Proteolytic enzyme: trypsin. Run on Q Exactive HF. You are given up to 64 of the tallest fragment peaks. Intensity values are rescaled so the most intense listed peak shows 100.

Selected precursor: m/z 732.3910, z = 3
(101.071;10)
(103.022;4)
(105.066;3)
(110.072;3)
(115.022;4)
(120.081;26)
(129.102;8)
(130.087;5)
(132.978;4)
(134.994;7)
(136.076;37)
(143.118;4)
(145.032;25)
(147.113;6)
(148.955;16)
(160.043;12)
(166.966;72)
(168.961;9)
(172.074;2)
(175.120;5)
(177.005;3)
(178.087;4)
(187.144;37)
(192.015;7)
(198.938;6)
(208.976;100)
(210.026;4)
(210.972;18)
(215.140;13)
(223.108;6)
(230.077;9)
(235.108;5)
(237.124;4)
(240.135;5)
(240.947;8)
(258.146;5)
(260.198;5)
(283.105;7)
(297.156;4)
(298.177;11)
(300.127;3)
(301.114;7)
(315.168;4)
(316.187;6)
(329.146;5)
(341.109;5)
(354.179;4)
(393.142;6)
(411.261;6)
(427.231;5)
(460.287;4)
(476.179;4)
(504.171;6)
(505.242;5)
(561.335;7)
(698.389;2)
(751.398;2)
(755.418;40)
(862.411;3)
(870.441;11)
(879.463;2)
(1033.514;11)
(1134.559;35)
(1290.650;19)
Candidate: TITIVNDAIDFIQDNYVLK [90%]
Molecular formula: C100H159N23O32; Calculated monoisotopic mass: 2194.1522 Da; Error: -0.4 ppm; Share of listed intensity explained: 26%; Bond coverage: 6 of 18; Neutral mass: 2194.151 Da; Order not fixed by the main ion series: T1-I2, I4-I12, D14-V17
Matched peaks: 187.144 -> a2, 136.076 -> immonium Y, 120.081 -> immonium F, 215.140 -> b2, 298.177 -> b3-H2O, 101.071 -> immonium Q, 129.102 -> y1-H2O, 301.114 -> NDA internal, 411.261 -> b4-H2O, 393.142 -> DNY internal, 147.113 -> y1, 316.187 -> b3, 260.198 -> y2, 329.146 -> VND internal, 130.087 -> y1-NH3, 751.398 -> y6, 879.463 -> y7
Probable co-eluting peptide: YSQGNVSAVGVTYDGHTALTR, 3+, precursor 732.69. Ions: 175.120 -> y1, 460.287 -> y4, 561.335 -> y5, 755.418 -> y7, 870.441 -> y8, 1033.514 -> y9, 1134.559 -> y10, 1290.650 -> y12